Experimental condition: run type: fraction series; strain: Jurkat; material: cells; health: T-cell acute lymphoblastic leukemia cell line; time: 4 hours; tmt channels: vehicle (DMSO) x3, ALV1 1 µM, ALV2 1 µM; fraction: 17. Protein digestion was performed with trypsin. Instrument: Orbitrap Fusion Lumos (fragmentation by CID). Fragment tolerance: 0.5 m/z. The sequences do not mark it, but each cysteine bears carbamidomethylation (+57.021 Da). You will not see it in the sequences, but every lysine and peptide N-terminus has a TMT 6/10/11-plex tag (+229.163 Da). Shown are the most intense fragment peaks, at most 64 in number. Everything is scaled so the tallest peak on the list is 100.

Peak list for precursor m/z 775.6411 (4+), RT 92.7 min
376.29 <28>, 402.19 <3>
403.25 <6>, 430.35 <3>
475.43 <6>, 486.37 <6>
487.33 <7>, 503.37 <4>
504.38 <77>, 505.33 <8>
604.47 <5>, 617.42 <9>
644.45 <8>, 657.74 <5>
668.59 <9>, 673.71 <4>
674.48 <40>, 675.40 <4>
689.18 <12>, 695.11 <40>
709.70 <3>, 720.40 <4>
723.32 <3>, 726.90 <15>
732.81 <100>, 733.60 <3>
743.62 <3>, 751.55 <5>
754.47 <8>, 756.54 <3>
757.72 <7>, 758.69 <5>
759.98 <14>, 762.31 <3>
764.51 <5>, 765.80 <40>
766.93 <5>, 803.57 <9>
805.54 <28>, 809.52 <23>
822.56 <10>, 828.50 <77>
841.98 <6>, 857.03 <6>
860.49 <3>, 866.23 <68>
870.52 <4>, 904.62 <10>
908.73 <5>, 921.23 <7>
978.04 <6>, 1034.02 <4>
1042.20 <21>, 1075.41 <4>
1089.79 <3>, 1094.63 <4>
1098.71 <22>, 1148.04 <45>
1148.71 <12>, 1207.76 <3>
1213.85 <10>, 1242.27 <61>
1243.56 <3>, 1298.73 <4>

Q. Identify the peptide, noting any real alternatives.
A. LNESDEQHQENEGTNQLVMGIQK
Certainty: 99%

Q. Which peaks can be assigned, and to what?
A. 376.29 (y1), 504.38 (y2), 617.42 (y3), 674.48 (y4), 805.54 (y5), 403.25 (y5^2), 904.62 (y6), 720.40 (b10^2), 841.98 (b12^2), 870.52 (b13^2), 978.04 (b15^2), 1042.20 (b16^2), 1098.71 (b17^2), 1148.04 (b18^2), 1213.85 (b19^2), 1242.27 (b20^2), 1298.73 (b21^2), 486.37 (y2-H2O), 487.33 (y2-NH3), 505.33 (y2 M+1), 675.40 (y4 M+1)